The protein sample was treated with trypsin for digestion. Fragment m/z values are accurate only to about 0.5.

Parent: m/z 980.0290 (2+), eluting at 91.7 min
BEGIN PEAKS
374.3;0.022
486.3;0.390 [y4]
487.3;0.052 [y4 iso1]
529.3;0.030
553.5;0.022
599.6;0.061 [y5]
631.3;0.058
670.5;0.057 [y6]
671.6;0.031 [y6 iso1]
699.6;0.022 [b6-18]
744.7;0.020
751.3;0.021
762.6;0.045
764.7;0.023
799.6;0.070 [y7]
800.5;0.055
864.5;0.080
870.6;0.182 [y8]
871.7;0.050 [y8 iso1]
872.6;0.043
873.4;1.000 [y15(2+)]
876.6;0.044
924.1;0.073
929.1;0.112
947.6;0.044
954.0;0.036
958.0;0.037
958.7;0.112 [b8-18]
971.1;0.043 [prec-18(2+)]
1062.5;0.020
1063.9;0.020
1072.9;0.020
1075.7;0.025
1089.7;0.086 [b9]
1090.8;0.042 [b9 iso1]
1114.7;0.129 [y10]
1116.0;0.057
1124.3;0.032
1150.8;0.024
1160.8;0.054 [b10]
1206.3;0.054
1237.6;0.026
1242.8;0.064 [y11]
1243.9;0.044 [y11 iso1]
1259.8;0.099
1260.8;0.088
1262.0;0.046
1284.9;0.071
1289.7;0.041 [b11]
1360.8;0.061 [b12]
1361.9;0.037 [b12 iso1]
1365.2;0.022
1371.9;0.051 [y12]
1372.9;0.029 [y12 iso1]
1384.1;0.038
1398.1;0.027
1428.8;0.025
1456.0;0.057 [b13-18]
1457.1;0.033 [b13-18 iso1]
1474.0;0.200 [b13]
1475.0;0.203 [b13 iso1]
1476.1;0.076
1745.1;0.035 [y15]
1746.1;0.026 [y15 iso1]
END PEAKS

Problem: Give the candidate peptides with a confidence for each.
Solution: ITPFEEKMIAEAIPELK, 99%

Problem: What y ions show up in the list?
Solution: y4, y5, y6, y7, y8, y10, y11, y12 and y15.

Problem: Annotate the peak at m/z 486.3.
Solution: The peak at m/z 486.3 is the ion y4, which here means the last 4 residues (PELK), charge 1+.

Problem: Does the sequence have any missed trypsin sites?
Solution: Missed sites: 1, after K7.